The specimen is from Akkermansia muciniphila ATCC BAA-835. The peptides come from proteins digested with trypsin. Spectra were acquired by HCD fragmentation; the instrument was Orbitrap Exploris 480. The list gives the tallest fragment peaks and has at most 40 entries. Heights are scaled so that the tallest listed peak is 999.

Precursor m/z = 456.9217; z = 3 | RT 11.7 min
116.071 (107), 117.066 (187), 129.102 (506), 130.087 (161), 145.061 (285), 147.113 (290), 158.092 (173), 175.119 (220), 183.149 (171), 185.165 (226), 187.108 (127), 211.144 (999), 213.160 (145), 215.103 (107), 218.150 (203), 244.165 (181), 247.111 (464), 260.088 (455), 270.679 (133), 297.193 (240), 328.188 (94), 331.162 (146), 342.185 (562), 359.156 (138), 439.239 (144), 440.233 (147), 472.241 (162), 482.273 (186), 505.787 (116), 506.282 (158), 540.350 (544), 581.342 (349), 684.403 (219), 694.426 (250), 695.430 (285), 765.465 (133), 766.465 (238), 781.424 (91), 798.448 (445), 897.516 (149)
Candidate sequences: {"SGDVLVNGSPAKPK": 0.99}
Chemical formula: C59H101N17O20; Bond coverage: 9 of 13; From protein: Pseudouridine synthase (Amuc_0008, B2UL66); Position in protein: 36-49; Organism: Akkermansia muciniphila; Precursor neutral mass: 1367.743 Da; Order taken from the database: S1-G2, G8-S9, P10-K12
Fragment matches:
540.350: y5
129.102: y1-H2O
260.088: b3
798.448: y8
147.113: y1
145.061: b2
297.193: internal PAK
684.403: y7
117.066: a2
244.165: y2
472.241: b5
130.087: y1-NH3
897.516: y9
331.162: a4
359.156: b4
270.679: y5++
328.188: internal DVL
781.424: y8-NH3
Probably co-isolated: LRPDVIAK, 2+, precursor 456.29. Ions: y2 218.150, b4 482.273, b5 581.342, b6 694.426, b7 765.465